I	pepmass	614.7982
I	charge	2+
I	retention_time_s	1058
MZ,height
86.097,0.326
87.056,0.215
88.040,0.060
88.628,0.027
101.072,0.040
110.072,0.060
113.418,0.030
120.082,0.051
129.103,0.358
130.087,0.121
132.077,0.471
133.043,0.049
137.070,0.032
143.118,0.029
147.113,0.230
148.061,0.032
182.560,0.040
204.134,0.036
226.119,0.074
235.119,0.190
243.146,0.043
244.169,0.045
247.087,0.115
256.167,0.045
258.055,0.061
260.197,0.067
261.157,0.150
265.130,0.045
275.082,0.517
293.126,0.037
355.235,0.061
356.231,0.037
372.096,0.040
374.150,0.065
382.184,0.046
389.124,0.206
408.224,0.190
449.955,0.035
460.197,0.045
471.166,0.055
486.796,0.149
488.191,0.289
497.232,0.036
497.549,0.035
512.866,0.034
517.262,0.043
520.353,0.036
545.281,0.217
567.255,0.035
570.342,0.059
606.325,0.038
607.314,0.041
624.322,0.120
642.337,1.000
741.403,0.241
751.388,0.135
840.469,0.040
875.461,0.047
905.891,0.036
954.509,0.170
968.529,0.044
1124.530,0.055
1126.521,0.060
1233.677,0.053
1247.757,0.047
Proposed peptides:
  NC[Carbamidomethyl]NVVPHFNK | 0.99
Formula: C53H81N17O15S
Error: -0.0 ppm
Cleavages seen: 8 of 9
Protein's organism: Homo sapiens
Stretches of unproven order: N1-C2
Identified fragments:
a1: 87.06
H immonium: 110.07
F immonium: 120.08
y1-H2O: 129.10
y1-NH3: 130.09
C(cam) immonium: 133.04
y1: 147.11
int PH: 235.12
y2-H2O: 243.15
a2: 247.09
b2-NH3: 258.06
y2: 261.16
b2: 275.08
b3-NH3: 372.10
int C[Carbamidomethyl]NV: 374.15
int PHF: 382.18
b3: 389.12
y3: 408.22
a4: 460.20
b4-NH3: 471.17
b4: 488.19
y4: 545.28
y5: 642.34
y6: 741.40
y7: 840.47
y8: 954.51

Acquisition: The sample comes from Homo sapiens. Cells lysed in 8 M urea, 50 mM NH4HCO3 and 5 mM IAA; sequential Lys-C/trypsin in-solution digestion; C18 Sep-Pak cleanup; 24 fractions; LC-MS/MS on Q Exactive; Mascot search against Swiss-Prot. Sample details: run type: fraction series; strain: MHCC97H; material: cells; health: hepatocellular carcinoma; method: Q Exactive, data-dependent LC-MS/MS; fraction: fraction 5. MS2 fragmentation method: HCD.